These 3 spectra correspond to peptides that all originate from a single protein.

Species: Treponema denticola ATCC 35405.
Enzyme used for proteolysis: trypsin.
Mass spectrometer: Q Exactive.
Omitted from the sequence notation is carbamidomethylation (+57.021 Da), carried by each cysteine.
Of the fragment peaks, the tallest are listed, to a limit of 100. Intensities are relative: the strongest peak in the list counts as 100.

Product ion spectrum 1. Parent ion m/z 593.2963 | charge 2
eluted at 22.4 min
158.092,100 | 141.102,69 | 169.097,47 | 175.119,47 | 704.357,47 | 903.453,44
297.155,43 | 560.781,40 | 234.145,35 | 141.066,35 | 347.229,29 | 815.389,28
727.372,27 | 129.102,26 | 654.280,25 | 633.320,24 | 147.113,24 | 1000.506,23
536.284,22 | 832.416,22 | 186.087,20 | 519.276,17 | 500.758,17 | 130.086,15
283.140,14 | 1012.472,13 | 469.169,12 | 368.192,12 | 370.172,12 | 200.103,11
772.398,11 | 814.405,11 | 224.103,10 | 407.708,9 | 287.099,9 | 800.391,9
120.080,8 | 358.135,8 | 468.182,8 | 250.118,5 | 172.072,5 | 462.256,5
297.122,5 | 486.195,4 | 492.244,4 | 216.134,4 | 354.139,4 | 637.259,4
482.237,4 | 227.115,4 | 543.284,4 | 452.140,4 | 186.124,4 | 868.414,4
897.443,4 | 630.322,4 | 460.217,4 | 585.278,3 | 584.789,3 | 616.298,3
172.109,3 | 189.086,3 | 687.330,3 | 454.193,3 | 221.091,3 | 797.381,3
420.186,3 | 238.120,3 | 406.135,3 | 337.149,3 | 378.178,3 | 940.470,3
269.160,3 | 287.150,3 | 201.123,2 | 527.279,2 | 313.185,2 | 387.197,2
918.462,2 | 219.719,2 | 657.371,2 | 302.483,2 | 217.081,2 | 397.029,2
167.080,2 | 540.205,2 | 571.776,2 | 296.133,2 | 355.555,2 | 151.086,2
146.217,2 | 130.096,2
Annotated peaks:
147.113: y1 +K
234.145: y2 +S
347.229: y3 +L
462.256: y4 +D
519.276: y5 +G
633.320: y6 +N
704.357: y7 +A
832.416: y8 +Q
903.453: y9 +A
1000.506: y10 +P
500.758: y10^2
186.087: b2 +NA
283.140: b3 +P
482.237: b5 +AQ
129.102: y1-H2O
130.086: y1-NH3
216.134: y2-H2O
616.298: y6-NH3
687.330: y7-NH3
814.405: y8-H2O
815.389: y8-NH3
407.708: y8-H2O^2
492.244: y10-NH3^2
337.149: b4-NH3
158.092: a2
141.102: internal-AP-CO
169.097: internal-AP
172.072: internal-NG
172.109: internal-AQ-CO
200.103: internal-AQ
201.123: internal-LS
287.099: internal-NGD
297.155: internal-PAQ
358.135: internal-ANGD
368.192: internal-APAQ
Top hit: NAPAQANGDLSK
Match confidence: 99%

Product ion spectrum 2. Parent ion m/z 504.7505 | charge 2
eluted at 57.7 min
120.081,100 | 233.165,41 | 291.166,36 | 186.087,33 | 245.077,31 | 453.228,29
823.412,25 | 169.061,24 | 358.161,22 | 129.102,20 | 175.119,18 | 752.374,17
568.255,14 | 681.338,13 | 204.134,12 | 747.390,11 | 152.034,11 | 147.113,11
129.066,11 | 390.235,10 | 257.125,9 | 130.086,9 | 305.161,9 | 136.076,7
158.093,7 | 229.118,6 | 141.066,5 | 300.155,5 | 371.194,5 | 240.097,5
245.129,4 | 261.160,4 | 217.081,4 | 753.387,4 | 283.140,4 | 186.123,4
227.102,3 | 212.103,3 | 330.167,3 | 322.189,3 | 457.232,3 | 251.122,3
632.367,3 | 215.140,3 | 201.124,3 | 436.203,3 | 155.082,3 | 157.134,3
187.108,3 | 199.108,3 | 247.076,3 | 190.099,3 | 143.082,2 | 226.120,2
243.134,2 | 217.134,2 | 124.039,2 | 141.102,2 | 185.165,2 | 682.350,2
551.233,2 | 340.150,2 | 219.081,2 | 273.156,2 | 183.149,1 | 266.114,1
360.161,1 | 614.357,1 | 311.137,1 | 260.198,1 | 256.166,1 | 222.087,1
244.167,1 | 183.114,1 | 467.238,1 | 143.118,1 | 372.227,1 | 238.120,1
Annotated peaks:
175.119: y1 +R
322.189: y2 +F
453.228: y3 +M
568.255: y4 +D
681.338: y5 +L
752.374: y6 +A
823.412: y7 +A
186.087: b2 +GQ
257.125: b3 +A
305.161: y2-NH3
436.203: y3-NH3
551.233: y4-NH3
467.238: y8-H2O^2
169.061: b2-NH3
240.097: b3-NH3
311.137: b4-NH3
158.093: a2
143.082: internal-AA
201.124: internal-LD-CO
219.081: internal-DM-CO
229.118: internal-LD
247.076: internal-DM
256.166: internal-AAL
300.155: internal-ALD
360.161: internal-LDM
371.194: internal-AALD
120.081: immonium F
Top hit: GQAALDMFR
Match confidence: 99%

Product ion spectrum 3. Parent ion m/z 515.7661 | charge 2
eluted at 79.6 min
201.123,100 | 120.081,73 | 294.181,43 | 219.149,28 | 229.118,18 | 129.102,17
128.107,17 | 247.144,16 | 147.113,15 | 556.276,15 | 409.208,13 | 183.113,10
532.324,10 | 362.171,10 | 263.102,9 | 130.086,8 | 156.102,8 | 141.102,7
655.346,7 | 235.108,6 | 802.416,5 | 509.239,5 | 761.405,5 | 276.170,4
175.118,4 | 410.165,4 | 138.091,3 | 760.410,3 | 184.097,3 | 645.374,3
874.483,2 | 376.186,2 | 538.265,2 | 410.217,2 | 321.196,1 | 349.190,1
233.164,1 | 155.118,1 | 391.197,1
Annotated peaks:
147.113: y1 +K
294.181: y2 +F
409.208: y3 +D
556.276: y4 +F
655.346: y5 +V
802.416: y6 +F
229.118: b2 +DL
376.186: b3 +F
129.102: y1-H2O
130.086: y1-NH3
276.170: y2-H2O
391.197: y3-H2O
538.265: y4-H2O
201.123: a2
219.149: internal-FV-CO
235.108: internal-FD-CO
247.144: internal-FV
263.102: internal-FD
362.171: internal-VFD
509.239: internal-FVFD
120.081: immonium F
Top hit: DLFVFDFK
Match confidence: 99%

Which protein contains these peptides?
Lipoprotein (TDE_1190, Q73NG3).

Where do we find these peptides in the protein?
NAPAQANGDLSK (29-40), GQAALDMFR (110-118), DLFVFDFK (135-142).

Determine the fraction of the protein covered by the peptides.
20%, that is 29 of 146 residues.